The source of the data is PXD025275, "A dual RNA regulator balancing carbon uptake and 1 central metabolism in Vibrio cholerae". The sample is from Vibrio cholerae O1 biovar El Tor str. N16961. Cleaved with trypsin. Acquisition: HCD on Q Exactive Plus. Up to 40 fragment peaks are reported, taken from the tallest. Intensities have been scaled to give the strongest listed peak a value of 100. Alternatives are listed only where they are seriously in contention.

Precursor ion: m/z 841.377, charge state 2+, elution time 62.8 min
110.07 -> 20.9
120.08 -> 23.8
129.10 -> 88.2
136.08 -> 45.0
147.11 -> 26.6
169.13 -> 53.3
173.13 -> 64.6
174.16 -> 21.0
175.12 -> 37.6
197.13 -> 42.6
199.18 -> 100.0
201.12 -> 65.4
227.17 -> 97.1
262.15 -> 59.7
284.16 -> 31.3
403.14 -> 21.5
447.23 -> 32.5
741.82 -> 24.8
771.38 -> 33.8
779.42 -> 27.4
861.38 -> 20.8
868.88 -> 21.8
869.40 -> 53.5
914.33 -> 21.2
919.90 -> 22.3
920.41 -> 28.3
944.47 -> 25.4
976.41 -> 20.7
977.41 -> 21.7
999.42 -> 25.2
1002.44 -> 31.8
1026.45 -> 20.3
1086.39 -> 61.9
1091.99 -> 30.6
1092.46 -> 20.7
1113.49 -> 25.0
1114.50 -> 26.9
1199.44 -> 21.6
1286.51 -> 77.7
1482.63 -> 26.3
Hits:
1. TVMSNFSYDYVEAR, probability 60%
Precursor neutral mass: 1680.739 Da
Assignments:
110.07 -> 20.9 <n/a>
120.08 -> 23.8 <Imm-F>
129.10 -> 88.2 <n/a>
136.08 -> 45.0 <Imm-Y>
147.11 -> 26.6 <n/a>
169.13 -> 53.3 <n/a>
173.13 -> 64.6 <a2>
174.16 -> 21.0 <n/a>
175.12 -> 37.6 <y1>
197.13 -> 42.6 <n/a>
199.18 -> 100.0 <n/a>
201.12 -> 65.4 <b2>
227.17 -> 97.1 <n/a>
262.15 -> 59.7 <n/a>
284.16 -> 31.3 <n/a>
403.14 -> 21.5 <n/a>
447.23 -> 32.5 <n/a>
741.82 -> 24.8 <n/a>
771.38 -> 33.8 <n/a>
779.42 -> 27.4 <n/a>
861.38 -> 20.8 <n/a>
868.88 -> 21.8 <n/a>
869.40 -> 53.5 <n/a>
914.33 -> 21.2 <n/a>
919.90 -> 22.3 <n/a>
920.41 -> 28.3 <n/a>
944.47 -> 25.4 <n/a>
976.41 -> 20.7 <n/a>
977.41 -> 21.7 <n/a>
999.42 -> 25.2 <n/a>
1002.44 -> 31.8 <y8>
1026.45 -> 20.3 <n/a>
1086.39 -> 61.9 <n/a>
1091.99 -> 30.6 <n/a>
1092.46 -> 20.7 <n/a>
1113.49 -> 25.0 <n/a>
1114.50 -> 26.9 <n/a>
1199.44 -> 21.6 <n/a>
1286.51 -> 77.7 <n/a>
1482.63 -> 26.3 <n/a>